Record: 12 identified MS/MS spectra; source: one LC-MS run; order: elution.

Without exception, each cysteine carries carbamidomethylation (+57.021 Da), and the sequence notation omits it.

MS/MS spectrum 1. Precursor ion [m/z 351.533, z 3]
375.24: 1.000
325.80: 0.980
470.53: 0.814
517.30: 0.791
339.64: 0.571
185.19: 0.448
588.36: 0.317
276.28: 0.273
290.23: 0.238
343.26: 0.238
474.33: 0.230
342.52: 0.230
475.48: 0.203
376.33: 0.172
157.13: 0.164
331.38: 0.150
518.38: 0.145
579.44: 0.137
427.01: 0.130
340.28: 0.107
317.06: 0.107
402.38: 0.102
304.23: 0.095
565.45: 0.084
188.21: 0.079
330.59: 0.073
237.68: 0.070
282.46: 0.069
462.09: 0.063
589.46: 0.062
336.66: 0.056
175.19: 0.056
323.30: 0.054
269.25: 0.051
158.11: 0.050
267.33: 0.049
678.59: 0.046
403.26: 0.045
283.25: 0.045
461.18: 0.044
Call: LSHQLVAER
Est. probability: 0.99
Not ruled out: none found
Share of listed intensity explained: 44%
Protein match: RNA-editing substrate-binding complex 6 protein domain-containing protein (Tb11.02.5390, Q384R6)
Organism: Trypanosoma brucei
Measured neutral mass: 1051.577 Da
Residues whose order the peaks leave open: H3-L5
Peak labels: 157.13 y1-H2O+; 175.19 y1+; 188.21 y3++; 237.68 y4++; 290.23 b5++; 304.23 y2+; 339.64 b6++; 375.24 y3+; 376.33 y3+ M+1; 427.01 y7++; 470.53 y8++; 474.33 y4+; 579.44 b5+; 678.59 b6+

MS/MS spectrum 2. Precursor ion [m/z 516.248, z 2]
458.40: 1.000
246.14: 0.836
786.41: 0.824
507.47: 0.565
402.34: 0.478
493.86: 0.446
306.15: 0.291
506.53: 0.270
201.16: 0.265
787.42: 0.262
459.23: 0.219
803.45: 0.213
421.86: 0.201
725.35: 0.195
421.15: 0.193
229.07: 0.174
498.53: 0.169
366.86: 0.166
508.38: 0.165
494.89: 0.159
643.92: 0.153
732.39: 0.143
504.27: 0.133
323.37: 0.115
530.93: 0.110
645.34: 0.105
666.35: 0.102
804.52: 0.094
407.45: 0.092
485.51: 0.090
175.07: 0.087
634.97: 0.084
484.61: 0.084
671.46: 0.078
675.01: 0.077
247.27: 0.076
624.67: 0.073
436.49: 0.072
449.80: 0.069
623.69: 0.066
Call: DIASHFDAR
Est. probability: 0.99
Not ruled out: none found
Share of listed intensity explained: 50%
Protein match: 3-beta hydroxysteroid dehydrogenase/isomerase domain-containing protein (Tb10.05.0070, Q388N6)
Organism: Trypanosoma brucei
Measured neutral mass: 1030.481 Da
Residues whose order the peaks leave open: D1-I2, H5-F6
Peak labels: 175.07 y1+; 201.16 a2+; 229.07 b2+; 246.14 y2+; 323.37 y5++; 366.86 y6++; 402.34 y7++; 449.80 y8-H2O++; 507.47 precursor-H2O++; 645.34 y5+; 671.46 b6+; 732.39 y6+; 786.41 b7+; 787.42 b7+ M+1; 803.45 y7+; 804.52 y7+ M+1

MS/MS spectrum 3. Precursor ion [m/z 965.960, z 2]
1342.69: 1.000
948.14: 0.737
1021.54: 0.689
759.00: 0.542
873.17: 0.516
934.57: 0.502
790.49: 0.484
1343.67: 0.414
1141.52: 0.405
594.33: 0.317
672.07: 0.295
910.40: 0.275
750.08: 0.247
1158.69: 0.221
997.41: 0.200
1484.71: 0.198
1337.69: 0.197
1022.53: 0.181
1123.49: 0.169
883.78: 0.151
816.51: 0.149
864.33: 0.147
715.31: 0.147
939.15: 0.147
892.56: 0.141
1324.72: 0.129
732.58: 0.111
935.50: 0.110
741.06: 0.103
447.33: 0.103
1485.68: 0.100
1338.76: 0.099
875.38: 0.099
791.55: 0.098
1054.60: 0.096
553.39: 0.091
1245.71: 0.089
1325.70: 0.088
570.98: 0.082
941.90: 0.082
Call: GEIDSSPSHSGSPVFTQAK
Est. probability: 0.99
Not ruled out: none found
Share of listed intensity explained: 80%
Protein match: Uncharacterized protein (Tb10.70.6600, Q38C96)
Organism: Trypanosoma brucei
Measured neutral mass: 1929.905 Da
Residues whose order the peaks leave open: G1-E2, P13-V14, T16-K19
Peak labels: 447.33 y4+; 594.33 y5+; 672.07 y13++; 715.31 y14++; 750.08 y15-H2O++; 759.00 y15++; 790.49 y7+; 791.55 y7+ M+1; 816.51 y16++; 873.17 y17++; 910.40 b9+; 934.57 y9+; 935.50 y9+ M+1; 997.41 b10+; 1021.54 y10+; 1022.53 y10+ M+1; 1054.60 b11+; 1123.49 b12-H2O+; 1141.52 b12+; 1158.69 y11+; 1245.71 y12+; 1324.72 y13-H2O+; 1337.69 b14+; 1338.76 b14+ M+1; 1342.69 y13+; 1343.67 y13+ M+1; 1484.71 b15+; 1485.68 b15+ M+1

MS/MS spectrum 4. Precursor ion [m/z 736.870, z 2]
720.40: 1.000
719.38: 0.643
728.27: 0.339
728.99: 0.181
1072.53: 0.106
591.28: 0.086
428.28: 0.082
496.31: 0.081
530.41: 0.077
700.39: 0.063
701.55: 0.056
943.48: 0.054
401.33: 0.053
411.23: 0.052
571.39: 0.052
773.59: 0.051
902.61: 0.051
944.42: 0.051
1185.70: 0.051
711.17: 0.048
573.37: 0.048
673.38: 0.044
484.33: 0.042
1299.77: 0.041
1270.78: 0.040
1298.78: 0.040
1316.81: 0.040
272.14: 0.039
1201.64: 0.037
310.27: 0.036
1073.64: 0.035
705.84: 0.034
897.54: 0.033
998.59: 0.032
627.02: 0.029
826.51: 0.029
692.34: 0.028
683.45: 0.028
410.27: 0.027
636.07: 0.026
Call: RDAVEENEEILR
Est. probability: 0.99
Not ruled out: none found
Share of listed intensity explained: 30%
Protein match: Uncharacterized protein (Tb07.21H15.390, Q57XS1)
Organism: Trypanosoma brucei
Measured neutral mass: 1471.725 Da
Residues whose order the peaks leave open: A3-E5, N7-E8, L11-R12
Peak labels: 272.14 b2+; 401.33 y3+; 530.41 y4+; 571.39 b5+; 683.45 b6-NH3+; 700.39 b6+; 728.27 precursor-H2O++; 773.59 y6+; 902.61 y7+; 943.48 b8+; 1072.53 b9+; 1073.64 b9+ M+1; 1185.70 b10+; 1201.64 y10+; 1270.78 a11+; 1299.77 y11-NH3+; 1316.81 y11+

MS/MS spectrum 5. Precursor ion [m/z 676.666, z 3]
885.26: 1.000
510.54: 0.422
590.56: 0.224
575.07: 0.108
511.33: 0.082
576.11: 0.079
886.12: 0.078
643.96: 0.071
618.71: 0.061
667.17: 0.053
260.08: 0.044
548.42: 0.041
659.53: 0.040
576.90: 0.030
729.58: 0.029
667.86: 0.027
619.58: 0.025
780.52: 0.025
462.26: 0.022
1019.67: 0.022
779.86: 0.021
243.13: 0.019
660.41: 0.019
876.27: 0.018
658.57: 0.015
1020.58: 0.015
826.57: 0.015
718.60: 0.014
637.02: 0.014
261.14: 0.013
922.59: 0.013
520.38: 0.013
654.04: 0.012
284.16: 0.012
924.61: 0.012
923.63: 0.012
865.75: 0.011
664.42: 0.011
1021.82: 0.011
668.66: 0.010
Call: VCPLTGQPHPDPVPEDAAK
Est. probability: 0.90
Not ruled out: none found
Share of listed intensity explained: 49%
Protein match: ATP-dependent RNA helicase (Tb10.6k15.3650, Q38AQ5)
Organism: Trypanosoma brucei
Measured neutral mass: 2026.976 Da
Residues whose order the peaks leave open: P3-L4, T5-K19
Peak labels: 260.08 b2+; 590.56 y17+++; 643.96 y18+++; 779.86 y15++; 885.26 y17++

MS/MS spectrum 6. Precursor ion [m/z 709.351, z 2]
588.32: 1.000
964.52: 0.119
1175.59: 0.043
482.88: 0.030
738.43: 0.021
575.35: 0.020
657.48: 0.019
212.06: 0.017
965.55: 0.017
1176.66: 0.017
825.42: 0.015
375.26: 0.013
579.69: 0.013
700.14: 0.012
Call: EIPNPEYTVAER
Est. probability: 0.90
Not ruled out: none found
Share of listed intensity explained: 96%
Protein match: Uncharacterized protein (Tb08.28L1.320, Q57YY3)
Organism: Trypanosoma brucei
Measured neutral mass: 1416.687 Da
Residues whose order the peaks leave open: E1-I2, P3-N4, P5-E6, T8-V9, A10-R12
Peak labels: 375.26 y3+; 482.88 y8++; 575.35 y5+; 588.32 y10++; 738.43 y6+; 825.42 b7-H2O+; 964.52 y8+; 965.55 y8+ M+1; 1175.59 y10+; 1176.66 y10+ M+1

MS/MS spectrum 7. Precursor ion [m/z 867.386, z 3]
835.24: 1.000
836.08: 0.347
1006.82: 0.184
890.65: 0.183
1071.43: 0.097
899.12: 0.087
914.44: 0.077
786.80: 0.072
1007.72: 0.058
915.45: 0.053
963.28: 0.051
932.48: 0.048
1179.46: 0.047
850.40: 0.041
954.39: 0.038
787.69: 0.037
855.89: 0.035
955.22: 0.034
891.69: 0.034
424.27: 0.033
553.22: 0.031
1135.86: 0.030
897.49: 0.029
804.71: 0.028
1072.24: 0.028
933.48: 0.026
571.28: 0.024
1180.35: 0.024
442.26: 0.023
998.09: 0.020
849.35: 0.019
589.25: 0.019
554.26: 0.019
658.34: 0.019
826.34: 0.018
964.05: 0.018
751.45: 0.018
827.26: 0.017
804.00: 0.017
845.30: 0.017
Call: ENSEESQQPPWTCVACHTVNVK
Est. probability: 0.90
Not ruled out: none found
Share of listed intensity explained: 57%
Protein match: RanBP2-type domain-containing protein (36E18.35, Q586P0)
Organism: Trypanosoma brucei
Measured neutral mass: 2599.136 Da
Residues whose order the peaks leave open: E1-S3, P9-K22
Peak labels: 571.28 b5-H2O+; 589.25 b5+; 835.24 y14++; 899.12 y15++; 914.44 b8-H2O+; 915.45 b8-H2O+ M+1; 932.48 b8+; 933.48 b8+ M+1; 963.28 y16++; 1006.82 y17++; 1071.43 b18++ or y18++; 1135.86 y19++

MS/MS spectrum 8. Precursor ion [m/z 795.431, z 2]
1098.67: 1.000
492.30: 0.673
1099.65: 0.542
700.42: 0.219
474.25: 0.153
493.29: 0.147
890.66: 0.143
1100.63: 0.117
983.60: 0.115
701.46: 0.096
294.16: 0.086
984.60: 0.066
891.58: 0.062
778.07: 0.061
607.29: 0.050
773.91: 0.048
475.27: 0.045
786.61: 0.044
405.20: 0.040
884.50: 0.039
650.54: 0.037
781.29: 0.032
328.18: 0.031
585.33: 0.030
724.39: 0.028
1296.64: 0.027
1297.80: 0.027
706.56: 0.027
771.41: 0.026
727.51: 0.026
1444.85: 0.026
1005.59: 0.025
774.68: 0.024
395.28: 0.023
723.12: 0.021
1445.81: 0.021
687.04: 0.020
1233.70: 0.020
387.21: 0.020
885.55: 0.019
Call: SIRVEDAIVDPTFK
Est. probability: 0.99
Not ruled out: none found
Share of listed intensity explained: 86%
Protein match: Trans-sialidase (Tb09.211.4510, Q38D60)
Organism: Trypanosoma brucei
Measured neutral mass: 1588.847 Da
Residues whose order the peaks leave open: S1-R3, V4-E5, F13-K14
Peak labels: 294.16 y2+; 395.28 y3+; 474.25 y4-H2O+; 492.30 y4+; 493.29 y4+ M+1; 585.33 b5+; 607.29 y5+; 700.42 b6+; 701.46 b6+ M+1; 706.56 y6+; 771.41 b7+; 786.61 precursor-H2O++; 884.50 b8+; 885.55 b8+ M+1; 890.66 y8+; 891.58 y8+ M+1; 983.60 b9+; 984.60 b9+ M+1; 1005.59 y9+; 1098.67 b10+; 1099.65 b10+ M+1; 1233.70 y11+; 1296.64 b12+; 1297.80 b12+ M+1

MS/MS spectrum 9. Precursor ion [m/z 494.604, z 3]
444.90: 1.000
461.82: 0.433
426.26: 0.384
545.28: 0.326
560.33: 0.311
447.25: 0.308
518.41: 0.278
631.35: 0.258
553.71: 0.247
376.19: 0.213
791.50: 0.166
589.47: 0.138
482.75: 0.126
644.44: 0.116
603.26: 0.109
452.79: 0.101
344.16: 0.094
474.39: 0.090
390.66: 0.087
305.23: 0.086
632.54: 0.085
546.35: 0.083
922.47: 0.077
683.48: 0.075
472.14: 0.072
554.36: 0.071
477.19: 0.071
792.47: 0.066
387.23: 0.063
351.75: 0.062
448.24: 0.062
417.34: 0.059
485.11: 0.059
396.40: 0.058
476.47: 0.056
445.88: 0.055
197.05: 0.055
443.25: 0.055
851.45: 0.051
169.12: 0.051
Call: EHSLLEAAALAASAK
Est. probability: 0.99
Not ruled out: none found
Share of listed intensity explained: 59%
Protein match: Uncharacterized protein (Tb08.28L1.130, Q57YZ6)
Organism: Trypanosoma brucei
Measured neutral mass: 1480.790 Da
Residues whose order the peaks leave open: E1-E6, S13-K15
Peak labels: 305.23 y3+; 351.75 y8++; 376.19 y4+; 387.23 y9++; 390.66 b7++; 417.34 b8-H2O++; 426.26 b8++; 447.25 y5+; 448.24 y5+ M+1; 452.79 b9-H2O++; 461.82 b9++; 518.41 b10++; 545.28 b11-H2O++ or b11-NH3++; 553.71 b11++; 560.33 y6+; 589.47 b12++; 631.35 y7+; 632.54 y7+ M+1; 851.45 b8+; 922.47 b9+

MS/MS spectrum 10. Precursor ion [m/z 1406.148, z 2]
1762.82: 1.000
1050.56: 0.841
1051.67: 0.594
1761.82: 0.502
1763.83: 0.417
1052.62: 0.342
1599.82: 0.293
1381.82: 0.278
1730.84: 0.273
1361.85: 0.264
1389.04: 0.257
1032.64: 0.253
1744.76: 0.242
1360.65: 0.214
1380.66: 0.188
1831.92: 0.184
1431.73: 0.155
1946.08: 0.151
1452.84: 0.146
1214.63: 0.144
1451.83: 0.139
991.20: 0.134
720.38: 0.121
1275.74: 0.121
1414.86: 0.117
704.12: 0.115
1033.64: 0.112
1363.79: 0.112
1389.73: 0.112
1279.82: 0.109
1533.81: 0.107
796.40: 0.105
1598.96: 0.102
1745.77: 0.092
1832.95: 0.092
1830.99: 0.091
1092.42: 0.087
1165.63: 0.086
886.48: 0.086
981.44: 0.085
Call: HEGETLEANTMFATNDPSAFVSDTVK
Est. probability: 0.90
Not ruled out: none found
Share of listed intensity explained: 47%
Protein match: Uncharacterized protein (Tb11.02.2250, Q385V2)
Organism: Trypanosoma brucei
Measured neutral mass: 2810.281 Da
Residues whose order the peaks leave open: H1-E7, A8-N9, T10-M11, P17-S18, A19-K26
Peak labels: 796.40 b7+; 981.44 b9+; 1032.64 y10-H2O+; 1050.56 y10+; 1051.67 y10+ M+1; 1165.63 y11+; 1279.82 y12+; 1360.65 b12+; 1363.79 y13-NH3+; 1380.66 y13+; 1431.73 b13+; 1451.83 y14+; 1452.84 y14+ M+1; 1598.96 y15+; 1744.76 b16-NH3+; 1745.77 b16-NH3+ M+1; 1761.82 b16+; 1830.99 y17+; 1946.08 b18+

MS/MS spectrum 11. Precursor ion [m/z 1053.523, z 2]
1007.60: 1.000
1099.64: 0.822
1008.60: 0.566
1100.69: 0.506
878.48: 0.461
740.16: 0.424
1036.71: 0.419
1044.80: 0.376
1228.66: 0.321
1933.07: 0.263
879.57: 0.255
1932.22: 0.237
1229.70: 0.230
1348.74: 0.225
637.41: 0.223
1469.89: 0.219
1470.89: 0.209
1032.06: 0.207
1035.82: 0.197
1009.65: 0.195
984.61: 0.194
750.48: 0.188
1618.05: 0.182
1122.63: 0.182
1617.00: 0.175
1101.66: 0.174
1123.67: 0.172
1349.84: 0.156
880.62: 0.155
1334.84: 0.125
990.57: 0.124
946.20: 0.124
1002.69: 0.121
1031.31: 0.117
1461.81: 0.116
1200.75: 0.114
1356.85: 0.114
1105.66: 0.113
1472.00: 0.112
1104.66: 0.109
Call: AQLWELSRDEQLFWER
Est. probability: 0.99
Not ruled out: none found
Share of listed intensity explained: 73%
Protein match: Uncharacterized protein (Tb10.70.3840, Q38BP1)
Organism: Trypanosoma brucei
Measured neutral mass: 2105.031 Da
Residues whose order the peaks leave open: A1-E5, L6-R8, W14-R16
Peak labels: 637.41 y4+; 740.16 y11++; 750.48 y5+; 878.48 y6+; 879.57 y6+ M+1; 984.61 b8+; 990.57 y7-NH3+; 1007.60 y7+; 1008.60 y7+ M+1; 1044.80 precursor-H2O++; 1099.64 b9+; 1100.69 b9+ M+1; 1104.66 y8-H2O+; 1105.66 y8-NH3+; 1122.63 y8+; 1228.66 b10+; 1229.70 b10+ M+1; 1348.74 y10-NH3+; 1349.84 y10-NH3+ M+1; 1356.85 b11+; 1461.81 y11-NH3+; 1469.89 b12+; 1470.89 b12+ M+1; 1617.00 b13+; 1618.05 b13+ M+1

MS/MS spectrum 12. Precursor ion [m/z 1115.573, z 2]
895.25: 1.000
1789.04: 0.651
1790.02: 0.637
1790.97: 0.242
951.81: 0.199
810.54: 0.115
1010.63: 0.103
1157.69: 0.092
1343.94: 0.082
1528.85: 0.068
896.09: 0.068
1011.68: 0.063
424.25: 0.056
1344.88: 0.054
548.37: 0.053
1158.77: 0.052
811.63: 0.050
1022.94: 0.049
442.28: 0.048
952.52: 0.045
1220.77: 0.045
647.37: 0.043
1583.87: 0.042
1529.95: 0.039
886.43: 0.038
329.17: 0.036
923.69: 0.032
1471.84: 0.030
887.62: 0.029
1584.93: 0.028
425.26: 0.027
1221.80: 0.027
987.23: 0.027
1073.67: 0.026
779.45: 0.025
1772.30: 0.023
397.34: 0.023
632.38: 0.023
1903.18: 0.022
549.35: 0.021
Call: SVAAIPYGQWFSLYVQCLK
Est. probability: 0.99
Not ruled out: none found
Share of listed intensity explained: 86%
Protein match: Uncharacterized protein (Tb10.389.1520, Q389C1)
Organism: Trypanosoma brucei
Measured neutral mass: 2229.131 Da
Residues whose order the peaks leave open: S1-A3, P6-Y7, Q16-K19
Peak labels: 329.17 b4+; 424.25 b5-H2O+; 442.28 b5+; 548.37 y4+; 549.35 y4+ M+1; 647.37 y5+; 810.54 y6+; 811.63 y6+ M+1; 895.25 y14++; 923.69 y7+; 951.81 y15++; 987.23 y16++; 1010.63 y8+; 1011.68 y8+ M+1; 1073.67 b10+; 1157.69 y9+; 1158.77 y9+ M+1; 1220.77 b11+; 1221.80 b11+ M+1; 1343.94 y10+; 1344.88 y10+ M+1; 1471.84 y11+; 1528.85 y12+; 1529.95 y12+ M+1; 1583.87 b14+; 1584.93 b14+ M+1; 1789.04 y14+; 1790.02 y14+ M+1

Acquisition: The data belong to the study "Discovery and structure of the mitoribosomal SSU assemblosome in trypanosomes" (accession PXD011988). Sample source (organism): Trypanosoma brucei brucei TREU927. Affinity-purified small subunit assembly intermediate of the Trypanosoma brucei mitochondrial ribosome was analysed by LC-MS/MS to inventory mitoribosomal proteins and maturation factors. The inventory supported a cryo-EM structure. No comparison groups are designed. Experimental condition: strain: TREU927; material: affinity-purified mitoribosomal small subunit assembly intermediate. Enzymatic digestion was performed using trypsin. Spectrometer: LTQ Orbitrap Elite. Fragments were measured at unit resolution, so match them within 0.5 m/z.